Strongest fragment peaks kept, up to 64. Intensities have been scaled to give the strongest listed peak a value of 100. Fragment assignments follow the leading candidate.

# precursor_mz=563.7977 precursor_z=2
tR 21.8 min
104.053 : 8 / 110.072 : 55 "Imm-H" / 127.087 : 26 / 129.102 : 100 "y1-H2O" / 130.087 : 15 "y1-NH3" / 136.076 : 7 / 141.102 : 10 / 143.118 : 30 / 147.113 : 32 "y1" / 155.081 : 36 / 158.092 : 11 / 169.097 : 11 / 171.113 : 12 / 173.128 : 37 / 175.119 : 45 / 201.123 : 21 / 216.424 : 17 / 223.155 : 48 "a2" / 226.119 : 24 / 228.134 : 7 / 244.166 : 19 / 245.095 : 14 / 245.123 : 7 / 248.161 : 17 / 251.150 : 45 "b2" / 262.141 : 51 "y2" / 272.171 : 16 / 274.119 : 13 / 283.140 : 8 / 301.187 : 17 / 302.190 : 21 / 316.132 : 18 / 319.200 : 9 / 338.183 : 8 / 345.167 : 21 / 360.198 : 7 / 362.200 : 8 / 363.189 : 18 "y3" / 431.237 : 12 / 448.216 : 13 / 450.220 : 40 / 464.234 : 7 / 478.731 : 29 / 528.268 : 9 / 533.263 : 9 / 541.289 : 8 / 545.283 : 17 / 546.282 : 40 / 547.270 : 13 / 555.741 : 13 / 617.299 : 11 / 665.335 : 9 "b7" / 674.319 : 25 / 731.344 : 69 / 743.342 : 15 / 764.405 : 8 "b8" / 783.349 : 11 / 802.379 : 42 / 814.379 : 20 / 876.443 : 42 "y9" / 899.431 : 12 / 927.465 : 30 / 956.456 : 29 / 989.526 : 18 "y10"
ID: HLGTQGAVTDK, 99%
Modifications: none | Molecular formula: C47H79N15O17 | Share of listed intensity explained: 31% | Backbone bonds with an ion: 6 of 10 | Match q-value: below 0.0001 | Species: Homo sapiens | Residues the ladder does not order: G3-A7
Apparently also in the isolation window: AVGPAGGGEAGQR, 2+, precursor 563.78. Ions: 171.11 = b2 | 175.12 = y1 | 228.13 = b3 | 360.20 = y3 | 431.24 = y4 | 617.30 = y6 | 674.32 = y7 | 731.34 = y8 | 802.38 = y9 | 899.43 = y10 | 956.46 = y11

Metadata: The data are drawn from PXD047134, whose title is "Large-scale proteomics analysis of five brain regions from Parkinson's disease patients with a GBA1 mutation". Sample origin: Homo sapiens. Sample conditions: material: brain tissue; clinical group: idiopathic Parkinson's disease. enzyme=trypsin. Instrument and fragmentation method: Q Exactive HF, HCD.